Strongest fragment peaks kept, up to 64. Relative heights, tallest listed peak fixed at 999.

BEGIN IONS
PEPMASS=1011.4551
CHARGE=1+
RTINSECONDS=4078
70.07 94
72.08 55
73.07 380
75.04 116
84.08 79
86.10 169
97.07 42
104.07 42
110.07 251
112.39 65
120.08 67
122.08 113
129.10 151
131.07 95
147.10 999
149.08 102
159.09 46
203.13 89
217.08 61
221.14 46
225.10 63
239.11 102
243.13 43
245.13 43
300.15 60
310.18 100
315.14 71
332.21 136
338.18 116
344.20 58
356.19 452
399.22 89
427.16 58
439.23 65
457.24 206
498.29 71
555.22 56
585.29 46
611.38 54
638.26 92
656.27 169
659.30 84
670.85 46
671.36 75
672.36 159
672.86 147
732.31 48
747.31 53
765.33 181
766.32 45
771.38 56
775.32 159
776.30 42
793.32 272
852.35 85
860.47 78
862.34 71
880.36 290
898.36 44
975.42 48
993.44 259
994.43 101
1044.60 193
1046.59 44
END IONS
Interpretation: (pyro)-QEWQTHSL
Reliability: 99%
Mods: cyclisation to pyroglutamate on the N-terminus; Error: +2.0 ppm; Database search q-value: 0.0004; Measured neutral mass: 1010.448 Da
Assigned peaks: 86.10 is L/I immonium, 110.07 is H immonium, 159.09 is W immonium, 338.18 is y3-H2O, 356.19 is y3, 427.16 is b3, 439.23 is y4-H2O, 457.24 is y4, 555.22 is b4, 638.26 is b5-H2O, 656.27 is b5, 765.33 is a6, 771.38 is y6, 775.32 is b6-H2O, 776.30 is b6-NH3, 793.32 is b6, 862.34 is b7-H2O, 880.36 is b7, 993.44 is precursor-H2O, 994.43 is precursor-NH3

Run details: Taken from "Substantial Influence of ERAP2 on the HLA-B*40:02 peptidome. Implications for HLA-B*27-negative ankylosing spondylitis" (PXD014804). This sample is of Homo sapiens origin. Experimental condition: strain: HMy2.C1R transfected with HLA-B*40:02; material: B lymphoblastoid cells; extract: HLA class I-bound peptides (W6/32 immunoaffinity, acid elution). Keep in mind that nobody digested this sample with a protease before measuring it. Run on Q Exactive, fragmented with HCD.